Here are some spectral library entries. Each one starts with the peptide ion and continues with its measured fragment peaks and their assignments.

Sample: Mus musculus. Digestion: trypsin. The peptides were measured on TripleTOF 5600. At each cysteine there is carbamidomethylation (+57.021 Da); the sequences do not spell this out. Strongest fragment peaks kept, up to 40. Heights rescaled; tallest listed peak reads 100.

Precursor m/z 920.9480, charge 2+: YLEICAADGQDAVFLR
```text
• 175.122 — 5.7 = y1
• 225.128 — 3.9
• 243.133 — 3.9 = internal LE
• 249.165 — 19.1 = a2
• 277.156 — 20.8 = b2
• 288.201 — 5.7 = y2
• 385.180 — 4.4
• 388.189 — 5.8 = b3-H2O
• 406.203 — 32.4 = b3
• 418.170 — 8.2
• 435.275 — 26.7 = y3
• 491.290 — 11.6 = a4
• 500.212 — 4.4
• 519.278 — 13.3 = b4
• 534.347 — 5.8 = y4
• 536.274 — 5.8
• 576.229 — 5.8
• 605.376 — 26.6 = y5
• 619.299 — 4.4
• 661.808 — 5.7 = y12(2+)
• 679.307 — 9.6 = b5
• 720.412 — 7.7 = y6
• 750.357 — 11.6 = b6
• 759.317 — 4.4
• 765.382 — 5.8
• 771.342 — 4.4
• 782.872 — 5.7 = y14(2+)
• 821.396 — 5.8 = b7
• 905.476 — 28.6 = y8
• 911.934 — 13.5 = p-H2O(2+)
• 912.495 — 5.9
• 936.409 — 9.6 = b8
• 1002.457 — 5.8
• 1020.514 — 41.0 = y9
• 1091.539 — 50.6 = y10
• 1162.587 — 45.7 = y11
• 1322.605 — 100.0 = y12
• 1435.708 — 28.6 = y13
• 1546.743 — 5.7 = y14-H2O
• 1564.737 — 13.3 = y14
```
ID confidence: confident